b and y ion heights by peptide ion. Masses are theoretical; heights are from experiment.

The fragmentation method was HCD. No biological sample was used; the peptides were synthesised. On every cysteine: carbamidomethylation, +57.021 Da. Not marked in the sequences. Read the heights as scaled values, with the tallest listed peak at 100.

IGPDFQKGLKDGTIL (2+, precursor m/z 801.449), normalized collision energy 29
744.906 : 100% <y14^2+>
716.396 : 80% <y13^2+>
735.901 : 74% <b14^2+>
679.359 : 71% <b13^2+>
816.483 : 36% <y8>
944.578 : 26% <y9>
646.377 : 24% <y6>
245.186 : 23% <y2>
383.193 : 22% <b4>
956.520 : 22% <b9>
786.414 : 21% <b7>
658.320 : 15% <b6>
843.436 : 14% <b8>
600.325 : 13% <b11^2+>
610.356 : 13% <y11^2+>
1219.704 : 13% <y11>
1357.711 : 12% <b13>
530.261 : 11% <b5>
171.113 : 10% <b2>
1084.615 : 10% <b10>
628.835 : 9% <b12^2+>
1199.642 : 7% <b11>
759.461 : 6% <y7>
1072.636 : 5% <y10>
542.811 : 4% <b10^2+>
1334.731 : 4% <y12>
518.282 : 3% <y5>
1256.663 : 3% <b12>
1431.784 : 3% <y13>
1488.806 : 3% <y14>
132.102 : 2% <y1>
268.166 : 2% <b3>
403.255 : 2% <y4>
667.869 : 2% <y12^2+>
346.234 : 1% <y3>

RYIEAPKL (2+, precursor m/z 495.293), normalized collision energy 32
633.336 : 100% <b5>
562.298 : 42% <b4>
357.250 : 10% <y3>
260.197 : 5% <y2>
433.256 : 4% <b3>
858.483 : 4% <b7>
730.388 : 3% <b6>
132.102 : 2% <y1>
281.653 : 2% <b4^2+>
428.287 : 2% <y4>
317.171 : 1% <b5^2+>

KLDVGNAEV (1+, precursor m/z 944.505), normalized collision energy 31
827.426 : 100% <b8>
698.383 : 74% <b7>
456.282 : 70% <b4>
357.213 : 60% <b3>
513.303 : 49% <b5>
627.346 : 39% <b6>
588.299 : 19% <y6>
242.186 : 9% <b2>
489.230 : 8% <y5>
703.326 : 7% <y7>
318.166 : 6% <y3>

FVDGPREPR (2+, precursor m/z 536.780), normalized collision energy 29
356.198 : 100% <y6^2+>
272.172 : 94% <y2>
801.389 : 57% <b7>
175.119 : 7% <y1>
247.144 : 4% <b2>
413.712 : 3% <y7^2+>
362.171 : 2% <b3>
672.346 : 2% <b6>

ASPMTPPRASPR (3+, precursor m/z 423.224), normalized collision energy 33
506.771 : 100% <y9^2+>
555.298 : 84% <y10^2+>
441.251 : 72% <y8^2+>
390.727 : 38% <y7^2+>
175.119 : 12% <y1>
159.076 : 11% <b2>
342.201 : 3% <y6^2+>
598.814 : 3% <y11^2+>
272.172 : 2% <y2>
430.241 : 2% <y4>
547.277 : 2% <b11^2+>
780.448 : 2% <y7>

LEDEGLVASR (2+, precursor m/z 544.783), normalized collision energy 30
846.432 : 100% <y8>
243.134 : 50% <b2>
602.362 : 48% <y6>
432.257 : 35% <y4>
333.188 : 26% <y3>
731.405 : 23% <y7>
975.474 : 20% <y9>
358.161 : 19% <b3>
545.341 : 10% <y5>
262.151 : 9% <y2>
175.119 : 6% <y1>
487.203 : 3% <b4>
657.309 : 2% <b6>

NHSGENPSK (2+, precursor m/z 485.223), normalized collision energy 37
252.109 : 100% <b2>
331.198 : 94% <y3>
147.113 : 74% <y1>
718.337 : 64% <y7>
639.248 : 50% <b6>
234.145 : 31% <y2>
525.205 : 25% <b5>
428.201 : 23% <y8^2+>
631.305 : 20% <y6>
445.241 : 16% <y4>
339.141 : 8% <b3>
263.106 : 5% <b5^2+>
396.163 : 5% <b4>

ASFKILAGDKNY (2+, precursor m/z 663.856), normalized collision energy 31
547.324 : 100% <b5>
182.081 : 86% <y1>
780.389 : 57% <y7>
667.305 : 51% <y6>
573.319 : 50% <b11^2+>
660.408 : 47% <b6>
893.473 : 42% <y8>
434.240 : 41% <b4>
296.124 : 38% <y2>
596.267 : 37% <y5>
731.445 : 29% <b7>
424.219 : 28% <y3>
903.493 : 27% <b9>
1031.588 : 21% <b10>
159.076 : 20% <b2>
584.822 : 15% <y10^2+>
511.287 : 14% <y9^2+>
1021.568 : 13% <y9>
306.145 : 10% <b3>
628.338 : 9% <y11^2+>
539.246 : 8% <y4>
788.466 : 7% <b8>
516.298 : 5% <b10^2+>
1168.636 : 4% <y10>

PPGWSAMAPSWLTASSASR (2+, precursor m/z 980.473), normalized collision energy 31
1162.585 : 100% <y11>
1233.622 : 48% <y12>
1522.732 : 33% <y15>
931.946 : 26% <y18^2+>
1364.663 : 24% <y13>
798.360 : 21% <b8>
1435.700 : 19% <y14>
438.214 : 16% <b4>
727.323 : 13% <b7>
175.119 : 12% <y1>
596.283 : 10% <b6>
1765.833 : 10% <y17>
525.246 : 9% <b5>
679.337 : 9% <y7>
252.134 : 7% <b3>
792.421 : 6% <y8>
1065.532 : 6% <y10>
1708.811 : 6% <y16>
978.500 : 5% <y9>
195.113 : 3% <b2>
1862.885 : 3% <y18>

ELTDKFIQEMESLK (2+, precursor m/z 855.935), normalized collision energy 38
147.113 : 100% <y1>
347.229 : 96% <y3>
977.497 : 74% <y8>
1124.566 : 72% <y9>
864.413 : 68% <y7>
243.134 : 64% <b2>
607.312 : 58% <y5>
736.355 : 51% <y6>
260.197 : 47% <y2>
476.271 : 46% <y4>
734.372 : 44% <b6>
587.304 : 18% <b5>
626.834 : 14% <y10^2+>
344.182 : 13% <b3>
1104.557 : 13% <b9>
1252.661 : 12% <y10>
1367.688 : 11% <y11>
459.209 : 9% <b4>
552.782 : 5% <b9^2+>
684.347 : 5% <y11^2+>
975.515 : 5% <b8>

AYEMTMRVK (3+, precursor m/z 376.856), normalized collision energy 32
147.113 : 100% <y1>
634.370 : 92% <y5>
765.411 : 55% <y6>
533.323 : 38% <y4>
235.108 : 21% <b2>
402.282 : 17% <y3>
894.454 : 17% <y7>
317.689 : 12% <y5^2+>
246.181 : 10% <y2>
383.209 : 9% <y6^2+>